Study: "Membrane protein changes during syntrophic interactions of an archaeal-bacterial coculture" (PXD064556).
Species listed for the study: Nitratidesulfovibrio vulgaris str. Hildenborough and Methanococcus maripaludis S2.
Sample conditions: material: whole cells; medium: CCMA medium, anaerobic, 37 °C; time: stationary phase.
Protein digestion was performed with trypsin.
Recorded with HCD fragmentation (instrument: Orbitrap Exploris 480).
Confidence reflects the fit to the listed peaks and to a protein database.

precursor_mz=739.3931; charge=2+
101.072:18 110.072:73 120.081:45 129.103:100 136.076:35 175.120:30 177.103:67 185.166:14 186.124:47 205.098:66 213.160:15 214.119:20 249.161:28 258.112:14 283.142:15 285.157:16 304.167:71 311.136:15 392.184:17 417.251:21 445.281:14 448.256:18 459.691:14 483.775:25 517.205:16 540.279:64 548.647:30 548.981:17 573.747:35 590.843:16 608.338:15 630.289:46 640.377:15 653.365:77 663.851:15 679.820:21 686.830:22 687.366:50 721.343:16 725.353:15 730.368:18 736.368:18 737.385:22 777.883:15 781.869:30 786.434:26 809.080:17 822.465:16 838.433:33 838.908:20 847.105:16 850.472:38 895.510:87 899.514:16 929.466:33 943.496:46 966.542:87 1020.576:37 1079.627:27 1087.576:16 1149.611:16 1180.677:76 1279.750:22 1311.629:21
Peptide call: EAGAEGIIEYALNK
ID confidence: 90%
PTMs: none | Precursor mass error: +17.3 ppm | Matched intensity: 16% | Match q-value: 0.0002 | Source protein: ATP phosphoribosyltransferase (hisG, P62364) | Location: 278-291 | Precursor neutral mass: 1476.772 Da | Order taken from the database: E1-G3, G6-I7, A11-K14
Assigned peaks:
101.072 18 ?
110.072 73 ?
120.081 45 ?
129.103 100 y1-H2O
136.076 35 immonium Y
175.120 30 ?
177.103 67 ?
185.166 14 ?
186.124 47 ?
205.098 66 ?
213.160 15 ?
214.119 20 ?
249.161 28 ?
258.112 14 b3
283.142 15 ?
285.157 16 ?
304.167 71 ?
311.136 15 b4-H2O
392.184 17 ?
417.251 21 ?
445.281 14 y4
448.256 18 ?
459.691 14 ?
483.775 25 ?
517.205 16 ?
540.279 64 ?
548.647 30 ?
548.981 17 ?
573.747 35 ?
590.843 16 ?
608.338 15 y5
630.289 46 ?
640.377 15 ?
653.365 77 ?
663.851 15 ?
679.820 21 ?
686.830 22 ?
687.366 50 ?
721.343 16 ?
725.353 15 ?
730.368 18 precursor-H2O(2+)
736.368 18 ?
737.385 22 y6
777.883 15 ?
781.869 30 ?
786.434 26 ?
809.080 17 ?
822.465 16 ?
838.433 33 ?
838.908 20 ?
847.105 16 ?
850.472 38 y7
895.510 87 ?
899.514 16 ?
929.466 33 ?
943.496 46 ?
966.542 87 ?
1020.576 37 y9
1079.627 27 ?
1087.576 16 ?
1149.611 16 y10
1180.677 76 ?
1279.750 22 ?
1311.629 21 ?
Likely co-fragmented peptide: GFVLLDHEEDGVHNLVTIAGGKLTTYR/4 at m/z 739.39, with y1 175.120, b2 205.098, b3 304.167, b4 417.251, y4 540.279, y5 653.365, y9 966.542, y10 1079.627, y11 1180.677, b12 1311.629